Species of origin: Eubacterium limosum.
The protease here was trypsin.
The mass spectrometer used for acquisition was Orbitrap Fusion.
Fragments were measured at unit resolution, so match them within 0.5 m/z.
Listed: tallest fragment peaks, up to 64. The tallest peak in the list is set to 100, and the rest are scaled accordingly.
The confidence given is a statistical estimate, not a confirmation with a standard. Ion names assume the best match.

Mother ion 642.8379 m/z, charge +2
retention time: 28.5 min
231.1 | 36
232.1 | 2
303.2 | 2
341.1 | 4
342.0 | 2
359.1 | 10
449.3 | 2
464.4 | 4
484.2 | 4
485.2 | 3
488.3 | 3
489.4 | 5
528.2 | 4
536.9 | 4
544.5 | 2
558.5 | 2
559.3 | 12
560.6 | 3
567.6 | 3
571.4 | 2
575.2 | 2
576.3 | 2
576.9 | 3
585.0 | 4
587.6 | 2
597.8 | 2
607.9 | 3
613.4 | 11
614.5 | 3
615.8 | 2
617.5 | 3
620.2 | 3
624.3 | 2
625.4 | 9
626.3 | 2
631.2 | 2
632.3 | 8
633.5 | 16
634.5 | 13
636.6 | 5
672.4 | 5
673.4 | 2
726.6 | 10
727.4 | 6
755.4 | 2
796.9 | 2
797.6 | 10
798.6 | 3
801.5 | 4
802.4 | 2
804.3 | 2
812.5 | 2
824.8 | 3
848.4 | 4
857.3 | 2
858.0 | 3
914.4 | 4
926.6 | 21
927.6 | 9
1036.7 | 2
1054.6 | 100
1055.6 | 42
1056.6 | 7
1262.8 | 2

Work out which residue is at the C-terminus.
It is aspartate (D).

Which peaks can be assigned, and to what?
{"1054.6": "b9", "1055.6": "b9 isotope", "231.1": "y2", "926.6": "b8", "633.5": "parent-H2O++", "559.3": "y5", "613.4": "b5", "359.1": "y3", "797.6": "b7", "726.6": "b6", "927.6": "b8 isotope", "727.4": "b6 isotope", "672.4": "y6", "341.1": "y3-H2O", "484.2": "b4", "801.5": "y7", "914.4": "y8", "488.3": "y4", "798.6": "b7 isotope", "614.5": "b5 isotope", "673.4": "y6 isotope", "802.4": "y7 isotope"}

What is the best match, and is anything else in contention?
KLELELAEQPD
Probability correct: 0.99

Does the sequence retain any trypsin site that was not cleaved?
Missed cleavage count: 1; located after K1.